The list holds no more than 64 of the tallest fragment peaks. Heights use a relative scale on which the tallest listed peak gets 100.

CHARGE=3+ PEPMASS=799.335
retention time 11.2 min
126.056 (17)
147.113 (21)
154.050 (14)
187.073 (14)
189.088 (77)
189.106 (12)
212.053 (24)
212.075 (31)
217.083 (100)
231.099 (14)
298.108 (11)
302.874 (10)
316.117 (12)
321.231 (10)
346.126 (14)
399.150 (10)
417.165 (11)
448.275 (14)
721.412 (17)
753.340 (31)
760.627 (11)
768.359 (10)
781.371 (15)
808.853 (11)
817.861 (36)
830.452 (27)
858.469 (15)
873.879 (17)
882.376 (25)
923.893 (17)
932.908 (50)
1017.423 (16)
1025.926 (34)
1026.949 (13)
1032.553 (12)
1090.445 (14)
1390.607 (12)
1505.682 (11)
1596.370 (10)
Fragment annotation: 147.113 [y1 +K], 448.275 [y4 +TTV], 721.412 [y7 +SSV], 858.469 [y8 +H], 1505.682 [y14], 753.340 [y14++], 817.861 [y15++ +E], 882.376 [y16++ +E], 932.908 [y17++ +T], 1025.926 [y19++ +GE], 1090.445 [y20++ +E], 217.083 [b2 +SE], 346.126 [b3 +E], 808.853 [y15-H2O++], 873.879 [y16-NH3++], 923.893 [y17-H2O++], 1017.423 [y19-NH3++], 189.088 [a2], 187.073 [EG internal], 231.099 [ET internal], 316.117 [EEG internal], 417.165 [EGET internal]
Possible sequences:
- SEEGETEEDDQDSSHSSVTTVK: 90%
Formula: C93H146N26O48; Theoretical neutral mass: 2394.9783 Da; Cleavages seen: 10 of 21; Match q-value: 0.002; Measured neutral mass: 2394.983 Da; Residues the ladder does not order: S1-E2, G4-E5, D9-S14, S16-V18, T19-V21

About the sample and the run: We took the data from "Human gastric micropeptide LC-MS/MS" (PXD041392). The sample comes from Homo sapiens. Enzyme: trypsin. For these measurements the instrument was Orbitrap Fusion Lumos.